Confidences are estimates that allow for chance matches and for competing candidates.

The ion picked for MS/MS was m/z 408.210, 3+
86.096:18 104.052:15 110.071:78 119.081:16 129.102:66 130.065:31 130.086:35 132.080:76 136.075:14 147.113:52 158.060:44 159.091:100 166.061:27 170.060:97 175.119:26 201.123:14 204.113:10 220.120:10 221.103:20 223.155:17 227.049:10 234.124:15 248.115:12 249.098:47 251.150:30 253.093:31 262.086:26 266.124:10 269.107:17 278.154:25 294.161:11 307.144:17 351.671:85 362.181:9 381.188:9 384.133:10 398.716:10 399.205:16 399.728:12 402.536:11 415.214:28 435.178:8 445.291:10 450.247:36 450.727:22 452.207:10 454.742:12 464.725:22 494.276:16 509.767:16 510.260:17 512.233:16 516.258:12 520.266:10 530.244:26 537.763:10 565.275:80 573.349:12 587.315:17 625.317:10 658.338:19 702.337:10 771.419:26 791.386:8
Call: WQHLKDHMK - 0.99
Formula: C55H83N17O13S
Calculated mass: 1221.6077 Da
Bonds covered: 7 of 8
Taxon: Toxoplasma gondii
Precursor neutral mass: 1221.608 Da
Peak labels:
159.091	imm. W
110.071	imm. H
129.102	y1-H2O
147.113	y1
130.086	y1-NH3
415.214	y3
530.244	y4
771.419	y6
278.154	y2
464.725	b7-NH3^2+
658.338	y5
86.096	imm. L/I
510.260	y8-NH3^2+
509.767	y8-H2O^2+
494.276	int(HLKD)
512.233	y4-H2O
104.052	imm. M
454.742	y7^2+
402.536	precursor-NH3^3+
452.207	b3
384.133	int(DHM)
381.188	int(KDH)
791.386	b6-NH3
435.178	b3-NH3

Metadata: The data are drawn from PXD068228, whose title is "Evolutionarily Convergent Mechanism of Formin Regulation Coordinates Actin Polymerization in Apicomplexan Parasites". Source species: Toxoplasma gondii ME49. Sample details: strain: ME49; extract: in-gel tryptic digest. The protein sample was treated with trypsin for digestion. These spectra were measured on Orbitrap Eclipse.